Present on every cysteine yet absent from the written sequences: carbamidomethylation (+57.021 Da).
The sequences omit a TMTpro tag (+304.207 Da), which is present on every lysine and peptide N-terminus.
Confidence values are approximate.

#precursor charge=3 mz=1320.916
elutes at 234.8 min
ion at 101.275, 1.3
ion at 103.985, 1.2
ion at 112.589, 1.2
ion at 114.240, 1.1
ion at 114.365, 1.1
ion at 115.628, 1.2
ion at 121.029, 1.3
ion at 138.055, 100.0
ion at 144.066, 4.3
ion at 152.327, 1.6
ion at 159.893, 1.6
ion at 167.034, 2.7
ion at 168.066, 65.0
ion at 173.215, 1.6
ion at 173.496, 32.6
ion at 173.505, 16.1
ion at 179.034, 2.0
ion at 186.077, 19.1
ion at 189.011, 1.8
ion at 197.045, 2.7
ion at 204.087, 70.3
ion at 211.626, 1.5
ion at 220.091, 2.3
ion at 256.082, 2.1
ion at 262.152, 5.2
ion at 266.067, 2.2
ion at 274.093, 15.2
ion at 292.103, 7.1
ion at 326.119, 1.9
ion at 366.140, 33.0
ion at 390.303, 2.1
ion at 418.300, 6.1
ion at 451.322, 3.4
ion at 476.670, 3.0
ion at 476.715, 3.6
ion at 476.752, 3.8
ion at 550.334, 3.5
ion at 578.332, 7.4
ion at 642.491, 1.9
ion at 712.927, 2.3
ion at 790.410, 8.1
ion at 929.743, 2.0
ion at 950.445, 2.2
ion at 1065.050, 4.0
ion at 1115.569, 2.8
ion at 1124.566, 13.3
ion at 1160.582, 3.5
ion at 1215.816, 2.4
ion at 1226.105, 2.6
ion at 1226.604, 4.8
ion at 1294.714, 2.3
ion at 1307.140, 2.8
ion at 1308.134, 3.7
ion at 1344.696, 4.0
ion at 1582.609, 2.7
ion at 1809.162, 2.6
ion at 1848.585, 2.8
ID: LCPDCPLLAPLN[Glycan:HexNAc4Hex5NeuAc1]DSR at M+2
Chance of being right: 90%
Modified residues: an N-glycan of composition HexNAc4Hex5NeuAc1 on N12
Elemental formula: C154[13C]7H265N27[15N]2O80S2
Organism: Bos taurus
Precursor neutral mass: 3959.726 Da (M+2 peak)
Ion assignments: [(138.055, "ox HexNAc fragment"), (204.087, "ox HexNAc"), (168.066, "ox HexNAc-2H2O"), (366.140, "ox HexHexNAc"), (186.077, "ox HexNAc-H2O"), (274.093, "ox NeuAc-H2O"), (1124.566, "Y1++"), (790.410, "b4"), (578.332, "b2"), (292.103, "ox NeuAc"), (418.300, "b1"), (262.152, "y2"), (1226.604, "Y2++ isotope"), (144.066, "ox HexNAc fragment"), (1344.696, "b9"), (1160.582, "b7"), (550.334, "a2"), (1307.140, "Y3++"), (1226.105, "Y2++"), (950.445, "b5"), (390.303, "a1")]

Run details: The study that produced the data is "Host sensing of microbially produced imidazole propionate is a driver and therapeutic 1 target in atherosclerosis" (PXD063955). Taxon: Mus musculus. The proteins underwent trypsin digestion. Instrument and fragmentation method: Orbitrap Fusion, HCD.